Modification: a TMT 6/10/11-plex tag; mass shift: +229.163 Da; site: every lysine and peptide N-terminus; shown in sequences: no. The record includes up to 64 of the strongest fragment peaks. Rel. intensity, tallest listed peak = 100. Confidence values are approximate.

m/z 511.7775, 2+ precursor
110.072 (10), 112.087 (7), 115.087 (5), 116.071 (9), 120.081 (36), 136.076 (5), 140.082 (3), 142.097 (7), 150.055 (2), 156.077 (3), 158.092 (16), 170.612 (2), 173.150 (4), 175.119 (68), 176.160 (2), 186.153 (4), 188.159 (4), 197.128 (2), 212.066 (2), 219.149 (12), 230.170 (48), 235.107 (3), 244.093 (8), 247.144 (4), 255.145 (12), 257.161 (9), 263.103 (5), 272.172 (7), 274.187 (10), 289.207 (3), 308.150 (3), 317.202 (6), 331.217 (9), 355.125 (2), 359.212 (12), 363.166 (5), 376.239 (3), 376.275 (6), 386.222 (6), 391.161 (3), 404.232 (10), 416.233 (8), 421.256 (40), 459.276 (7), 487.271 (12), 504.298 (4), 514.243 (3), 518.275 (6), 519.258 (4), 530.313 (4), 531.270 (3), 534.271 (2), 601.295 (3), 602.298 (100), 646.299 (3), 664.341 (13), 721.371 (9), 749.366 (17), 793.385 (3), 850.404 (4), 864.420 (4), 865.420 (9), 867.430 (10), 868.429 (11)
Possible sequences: {"EGADFVR": "high"}
Theoretical neutral mass: 1021.5395 Da
Order taken from the database: none
Assigned peaks:
110.072 10 n/a
112.087 7 R-NH3 immonium
115.087 5 n/a
116.071 9 n/a
120.081 36 F immonium
136.076 5 n/a
140.082 3 n/a
142.097 7 n/a
150.055 2 n/a
156.077 3 n/a
158.092 16 y1-NH3
170.612 2 n/a
173.150 4 n/a
175.119 68 y1
176.160 2 n/a
186.153 4 n/a
188.159 4 n/a
197.128 2 n/a
212.066 2 n/a
219.149 12 int FV-CO
230.170 48 tag ion
235.107 3 int DF-CO
244.093 8 int GAD
247.144 4 int FV
255.145 12 n/a
257.161 9 y2-NH3
263.103 5 int DF
272.172 7 n/a
274.187 10 y2
289.207 3 n/a
308.150 3 n/a
317.202 6 n/a
331.217 9 a1
355.125 2 n/a
359.212 12 b1
363.166 5 n/a
376.239 3 n/a
376.275 6 n/a
386.222 6 n/a
391.161 3 int GADF
404.232 10 y3-NH3
416.233 8 b2
421.256 40 y3
459.276 7 a3
487.271 12 b3
504.298 4 n/a
514.243 3 n/a
518.275 6 y4-H2O
519.258 4 y4-NH3
530.313 4 n/a
531.270 3 n/a
534.271 2 n/a
601.295 3 n/a
602.298 100 b4
646.299 3 n/a
664.341 13 y6
721.371 9 a5
749.366 17 b5
793.385 3 n/a
850.404 4 n/a
864.420 4 n/a
865.420 9 n/a
867.430 10 n/a
868.429 11 n/a

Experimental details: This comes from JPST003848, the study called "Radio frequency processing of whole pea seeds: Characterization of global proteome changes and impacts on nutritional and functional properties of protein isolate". Sampled organism(s): Lathyrus oleraceus subsp. oleraceus. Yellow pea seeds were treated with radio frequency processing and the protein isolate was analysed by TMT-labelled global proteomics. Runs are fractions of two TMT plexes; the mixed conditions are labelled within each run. Recorded for this sample: material: seed protein isolate. Protein cleavage by trypsin. Recorded with HCD fragmentation (instrument: Q Exactive).